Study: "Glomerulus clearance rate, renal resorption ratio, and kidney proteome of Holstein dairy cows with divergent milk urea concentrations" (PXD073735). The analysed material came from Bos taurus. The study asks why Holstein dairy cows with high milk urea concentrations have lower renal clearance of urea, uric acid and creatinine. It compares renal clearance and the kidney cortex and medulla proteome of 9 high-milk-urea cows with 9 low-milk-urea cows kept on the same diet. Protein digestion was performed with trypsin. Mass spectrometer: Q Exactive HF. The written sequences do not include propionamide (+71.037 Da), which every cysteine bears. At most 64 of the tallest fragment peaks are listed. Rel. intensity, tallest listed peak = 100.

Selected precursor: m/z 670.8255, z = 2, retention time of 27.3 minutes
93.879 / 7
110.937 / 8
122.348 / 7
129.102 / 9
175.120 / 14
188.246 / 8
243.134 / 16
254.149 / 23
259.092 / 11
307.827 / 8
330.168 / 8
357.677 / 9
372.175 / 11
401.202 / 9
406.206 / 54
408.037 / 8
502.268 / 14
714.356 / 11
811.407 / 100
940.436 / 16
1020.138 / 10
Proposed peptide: ASLEEPPDGAAAGR
Confidence: 0.90
Calculated mass: 1339.6368 Da
Share of listed intensity explained: 82%
Bond coverage: 5 of 13
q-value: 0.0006
Protein match: Phosphatidylserine synthase (PTDSS2, A0AAA9S9X2)
Residues: 23-36
Organism: Bos taurus
Residues whose order the peaks leave open: A1-E4, P7-D8, G9-G13
Fragment ions:
175.120 → y1
243.134 → internal-LE
254.149 → b3-18
259.092 → internal-EE
330.168 → internal-SLE
357.677 → y8^2+
372.175 → internal-LEE
401.202 → b4
406.206 → y9^2+
502.268 → y6
714.356 → y8
811.407 → y9
940.436 → y10